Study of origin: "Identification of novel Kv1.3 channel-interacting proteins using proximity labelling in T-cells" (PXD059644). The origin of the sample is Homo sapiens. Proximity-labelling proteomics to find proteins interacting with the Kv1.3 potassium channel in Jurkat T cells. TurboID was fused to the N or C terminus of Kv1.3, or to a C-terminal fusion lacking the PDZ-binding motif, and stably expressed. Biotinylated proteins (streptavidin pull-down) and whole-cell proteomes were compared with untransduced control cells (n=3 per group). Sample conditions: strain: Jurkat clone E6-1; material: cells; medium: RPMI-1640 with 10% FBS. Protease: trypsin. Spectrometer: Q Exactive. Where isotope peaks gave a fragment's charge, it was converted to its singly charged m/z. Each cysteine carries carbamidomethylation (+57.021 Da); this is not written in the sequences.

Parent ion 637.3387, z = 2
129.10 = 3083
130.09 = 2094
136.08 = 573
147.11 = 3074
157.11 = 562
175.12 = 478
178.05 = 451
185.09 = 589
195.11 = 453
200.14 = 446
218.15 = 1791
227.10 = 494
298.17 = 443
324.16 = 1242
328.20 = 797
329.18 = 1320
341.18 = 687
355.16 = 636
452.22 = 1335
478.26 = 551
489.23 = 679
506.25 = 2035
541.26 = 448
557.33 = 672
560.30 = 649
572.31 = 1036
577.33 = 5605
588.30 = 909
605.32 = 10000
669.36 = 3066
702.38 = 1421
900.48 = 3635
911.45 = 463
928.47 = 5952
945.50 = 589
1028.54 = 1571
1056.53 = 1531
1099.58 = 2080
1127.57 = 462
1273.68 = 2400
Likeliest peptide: RWYVPPEQAK
Confidence in the match: very strong, 99%
Calculated mass: 1272.6615 Da; Precursor mass error: +1.1 ppm; Matched intensity: 92%; Bond coverage: 6 of 9; From protein: Arf-GAP domain and FG repeat-containing protein 1 (AGFG1, P52594); Location: 125-134; Organism: Homo sapiens; Observed mass: 1272.663 Da
Fragment assignments: y1-H2O at 129.10; y1-NH3 at 130.09; immonium Y at 136.08; y1 at 147.11; int PP at 195.11; y2-H2O at 200.14; y2 at 218.15; int PE at 227.10; int PPE at 324.16; y3-H2O at 328.20; y3-NH3 at 329.18; int PEQ at 355.16; int PPEQ at 452.22; a3 at 478.26; b3-NH3 at 489.23; b3 at 506.25; y5 at 572.31; a4 at 577.33; b4-NH3 at 588.30; b4 at 605.32; y6 at 669.36; b5 at 702.38; a7 at 900.48; b7-NH3 at 911.45; b7 at 928.47; a8 at 1028.54; b8 at 1056.53; a9 at 1099.58; b9 at 1127.57; p at 1273.68